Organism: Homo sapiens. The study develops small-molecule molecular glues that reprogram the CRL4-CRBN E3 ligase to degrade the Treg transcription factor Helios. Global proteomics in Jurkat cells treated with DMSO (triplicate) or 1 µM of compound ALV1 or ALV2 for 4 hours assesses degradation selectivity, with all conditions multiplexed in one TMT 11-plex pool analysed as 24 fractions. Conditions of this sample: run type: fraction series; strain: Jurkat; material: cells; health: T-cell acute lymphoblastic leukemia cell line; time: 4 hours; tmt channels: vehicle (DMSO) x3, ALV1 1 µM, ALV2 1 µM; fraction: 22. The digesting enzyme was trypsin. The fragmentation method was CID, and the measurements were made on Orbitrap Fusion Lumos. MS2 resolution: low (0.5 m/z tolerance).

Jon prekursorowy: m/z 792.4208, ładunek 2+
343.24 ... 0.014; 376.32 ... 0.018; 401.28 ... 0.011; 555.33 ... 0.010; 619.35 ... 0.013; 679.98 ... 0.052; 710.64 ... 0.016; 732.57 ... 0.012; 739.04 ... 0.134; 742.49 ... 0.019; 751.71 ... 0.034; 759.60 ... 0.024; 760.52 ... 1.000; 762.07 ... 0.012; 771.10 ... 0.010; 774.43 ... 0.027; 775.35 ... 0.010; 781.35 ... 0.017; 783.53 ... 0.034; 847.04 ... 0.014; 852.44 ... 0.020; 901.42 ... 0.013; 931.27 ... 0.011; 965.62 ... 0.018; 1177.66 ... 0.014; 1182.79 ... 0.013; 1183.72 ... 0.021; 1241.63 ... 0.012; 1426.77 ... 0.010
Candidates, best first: {"(+229.16)-LM(+15.99)ELAC(+57.02)NMK(+229.16)": 0.90}
Mods: a TMT 6/10/11-plex tag on the N-terminus, oxidation on M2, carbamidomethylation on C6 and a TMT 6/10/11-plex tag on K9
Chemical formula: C61[13C]8H120N14[15N]2O19S3
Monoisotopic mass: 1582.8287 Da
Precursor error: -1.0 ppm
Share of listed intensity explained: 6%
Protein: Rab GTPase-activating protein 1 (RABGAP1, Q9Y3P9)
Residues: 800-808
Organism: Homo sapiens
Neutral mass: 1582.827 Da
Peak labels:
- 376.32: y1
- 852.44: y5
- 343.24: b1
- 619.35: b3
- 783.53: prec-H2O^2